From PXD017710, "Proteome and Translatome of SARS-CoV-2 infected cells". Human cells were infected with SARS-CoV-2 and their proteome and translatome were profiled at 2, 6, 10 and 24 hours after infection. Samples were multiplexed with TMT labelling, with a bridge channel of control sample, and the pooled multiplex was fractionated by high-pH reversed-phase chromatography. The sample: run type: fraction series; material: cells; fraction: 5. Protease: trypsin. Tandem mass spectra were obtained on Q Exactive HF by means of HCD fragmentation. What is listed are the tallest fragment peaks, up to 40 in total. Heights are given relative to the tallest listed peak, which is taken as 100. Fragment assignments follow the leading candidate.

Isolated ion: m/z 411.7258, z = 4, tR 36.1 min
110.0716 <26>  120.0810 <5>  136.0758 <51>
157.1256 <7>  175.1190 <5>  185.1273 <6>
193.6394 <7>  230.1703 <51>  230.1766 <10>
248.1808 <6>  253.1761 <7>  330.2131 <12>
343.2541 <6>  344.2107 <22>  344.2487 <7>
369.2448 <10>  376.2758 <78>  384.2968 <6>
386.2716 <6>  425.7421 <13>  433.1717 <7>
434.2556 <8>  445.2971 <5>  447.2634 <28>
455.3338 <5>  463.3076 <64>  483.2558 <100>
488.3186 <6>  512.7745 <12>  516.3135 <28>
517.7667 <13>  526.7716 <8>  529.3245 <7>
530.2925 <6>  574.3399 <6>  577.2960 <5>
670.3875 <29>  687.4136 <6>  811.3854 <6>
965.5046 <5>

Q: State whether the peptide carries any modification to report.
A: Yes (a TMT 6/10/11-plex tag on the N-terminus and a TMT 6/10/11-plex tag on K10).

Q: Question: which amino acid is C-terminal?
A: Lysine (K)

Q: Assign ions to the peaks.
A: 376.2758 y1 | 463.3076 y2 | 386.2716 b1 | 193.6394 b1^2+ | 687.4136 b4 | 344.2107 b4^2+ | 425.7421 b5^2+ | 965.5046 b6 | 483.2558 b6^2+ | 526.7716 b7^2+ | 445.2971 y2-H2O | 574.3399 y3-H2O | 516.3135 b2-NH3 | 670.3875 b4-NH3 | 517.7667 b7-H2O^2+ | 433.1717 internal-PGYD | 120.0810 Imm-F | 136.0758 Imm-Y | 230.1703 whole tag

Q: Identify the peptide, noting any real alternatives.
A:
  [TMT6plex]-RFPGYDSESK[TMT6plex] 0.99

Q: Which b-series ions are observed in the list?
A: b1, b4, b5, b6 and b7.